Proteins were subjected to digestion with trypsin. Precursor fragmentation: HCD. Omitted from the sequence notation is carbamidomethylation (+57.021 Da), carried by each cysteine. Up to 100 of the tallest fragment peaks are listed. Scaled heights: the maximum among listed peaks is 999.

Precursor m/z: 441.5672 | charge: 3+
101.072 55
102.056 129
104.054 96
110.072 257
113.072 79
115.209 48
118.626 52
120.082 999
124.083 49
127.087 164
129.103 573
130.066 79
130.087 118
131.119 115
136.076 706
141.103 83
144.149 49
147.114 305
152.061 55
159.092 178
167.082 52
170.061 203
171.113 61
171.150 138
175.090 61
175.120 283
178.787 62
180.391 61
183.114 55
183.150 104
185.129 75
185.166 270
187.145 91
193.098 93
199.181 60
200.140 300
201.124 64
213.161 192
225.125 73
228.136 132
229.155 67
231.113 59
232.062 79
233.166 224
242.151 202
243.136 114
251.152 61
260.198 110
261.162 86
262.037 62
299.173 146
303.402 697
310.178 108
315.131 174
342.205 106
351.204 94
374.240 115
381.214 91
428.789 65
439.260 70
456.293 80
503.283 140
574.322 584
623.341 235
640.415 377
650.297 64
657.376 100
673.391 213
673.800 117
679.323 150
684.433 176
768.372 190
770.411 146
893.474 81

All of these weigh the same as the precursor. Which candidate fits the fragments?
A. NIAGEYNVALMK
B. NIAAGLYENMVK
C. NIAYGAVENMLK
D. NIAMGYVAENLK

Selected: D, NIAMGYVAENLK. Matched b and y ions: 3 for A, 3 for B, 4 for C and 10 for D.

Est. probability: 0.99
Fragment assignments: 102.06 = imm E, 104.05 = imm M, 129.10 = y1-H2O, 130.09 = y1-NH3, 136.08 = imm Y, 147.11 = y1, 200.14 = a2, 228.14 = b2, 260.20 = y2, 299.17 = b3, 315.13 = int. AEN, 374.24 = y3, 503.28 = y4, 574.32 = y5, 650.30 = b6, 673.39 = y6, 893.47 = y8